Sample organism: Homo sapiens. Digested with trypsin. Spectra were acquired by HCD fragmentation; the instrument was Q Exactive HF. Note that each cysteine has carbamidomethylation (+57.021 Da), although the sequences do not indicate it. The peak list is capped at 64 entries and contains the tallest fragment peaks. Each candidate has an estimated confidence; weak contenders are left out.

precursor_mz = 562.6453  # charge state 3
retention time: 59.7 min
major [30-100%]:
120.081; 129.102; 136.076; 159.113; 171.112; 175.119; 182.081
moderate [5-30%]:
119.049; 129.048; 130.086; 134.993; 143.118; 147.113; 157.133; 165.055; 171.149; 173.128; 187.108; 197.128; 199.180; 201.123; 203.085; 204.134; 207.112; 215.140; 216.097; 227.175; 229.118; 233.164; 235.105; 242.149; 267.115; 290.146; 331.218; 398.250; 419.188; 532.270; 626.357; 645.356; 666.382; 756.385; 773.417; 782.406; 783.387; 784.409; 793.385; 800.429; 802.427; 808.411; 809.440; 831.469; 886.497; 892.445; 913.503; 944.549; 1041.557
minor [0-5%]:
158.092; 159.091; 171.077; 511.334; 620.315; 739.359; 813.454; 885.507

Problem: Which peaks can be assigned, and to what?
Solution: y1-NH3 (158.09); y1 (175.12); int. LGA (242.15); y2 (290.15); b4 (398.25); y3 (419.19); b5 (511.33); y4 (532.27); b6 (626.36); y5 (645.36); y6-NH3 (756.39); y6 (773.42); b8-H2O (782.41); b8-NH3 (783.39); b8 (800.43); a9 (885.51); y7 (886.50); b9 (913.50); b10 (1041.56)

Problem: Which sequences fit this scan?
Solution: RLGALN[Deamidated]SSLQLLEDR (confidence 0.99)

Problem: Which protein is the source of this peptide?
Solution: EMILIN-1 (EMILIN1, Q9Y6C2), residues 789 to 803.